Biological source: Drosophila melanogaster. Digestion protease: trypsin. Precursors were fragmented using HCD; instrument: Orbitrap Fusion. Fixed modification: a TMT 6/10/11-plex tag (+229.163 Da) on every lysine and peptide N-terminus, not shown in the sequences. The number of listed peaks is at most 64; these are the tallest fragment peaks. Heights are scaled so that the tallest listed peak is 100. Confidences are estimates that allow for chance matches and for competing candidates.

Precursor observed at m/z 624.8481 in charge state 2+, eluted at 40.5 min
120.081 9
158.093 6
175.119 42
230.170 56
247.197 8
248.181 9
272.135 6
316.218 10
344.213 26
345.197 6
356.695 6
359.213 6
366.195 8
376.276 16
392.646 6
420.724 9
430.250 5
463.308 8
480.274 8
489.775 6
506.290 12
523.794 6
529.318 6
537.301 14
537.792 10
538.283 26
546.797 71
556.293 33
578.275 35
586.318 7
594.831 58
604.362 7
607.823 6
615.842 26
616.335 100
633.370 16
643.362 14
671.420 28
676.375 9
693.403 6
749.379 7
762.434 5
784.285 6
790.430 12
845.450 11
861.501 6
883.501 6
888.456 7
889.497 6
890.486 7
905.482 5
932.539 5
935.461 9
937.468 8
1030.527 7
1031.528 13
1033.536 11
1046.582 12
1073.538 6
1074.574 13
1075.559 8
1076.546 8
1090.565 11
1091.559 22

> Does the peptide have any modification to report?
None.

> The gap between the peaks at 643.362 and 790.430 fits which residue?
They sit 147.068 apart, and that matches phenylalanine (F) (residue mass 147.068).

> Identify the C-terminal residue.
That is arginine (R).

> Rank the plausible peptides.
- EAVNFVGQR, very high

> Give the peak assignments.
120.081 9 imm. F
158.093 6 y1-NH3
175.119 42 y1
230.170 56 tag ion
247.197 8 n/a
248.181 9 n/a
272.135 6 n/a
316.218 10 n/a
344.213 26 n/a
345.197 6 n/a
356.695 6 n/a
359.213 6 b1
366.195 8 n/a
376.276 16 n/a
392.646 6 n/a
420.724 9 n/a
430.250 5 b2
463.308 8 n/a
480.274 8 n/a
489.775 6 n/a
506.290 12 n/a
523.794 6 n/a
529.318 6 b3
537.301 14 n/a
537.792 10 n/a
538.283 26 n/a
546.797 71 n/a
556.293 33 n/a
578.275 35 n/a
586.318 7 n/a
594.831 58 n/a
604.362 7 n/a
607.823 6 n/a
615.842 26 p-H2O^2+
616.335 100 p-NH3^2+
633.370 16 n/a
643.362 14 b4
671.420 28 n/a
676.375 9 n/a
693.403 6 n/a
749.379 7 n/a
762.434 5 a5
784.285 6 n/a
790.430 12 b5
845.450 11 n/a
861.501 6 a6
883.501 6 n/a
888.456 7 n/a
889.497 6 b6
890.486 7 y8
905.482 5 n/a
932.539 5 n/a
935.461 9 n/a
937.468 8 n/a
1030.527 7 n/a
1031.528 13 n/a
1033.536 11 n/a
1046.582 12 a8
1073.538 6 n/a
1074.574 13 b8
1075.559 8 n/a
1076.546 8 n/a
1090.565 11 n/a
1091.559 22 n/a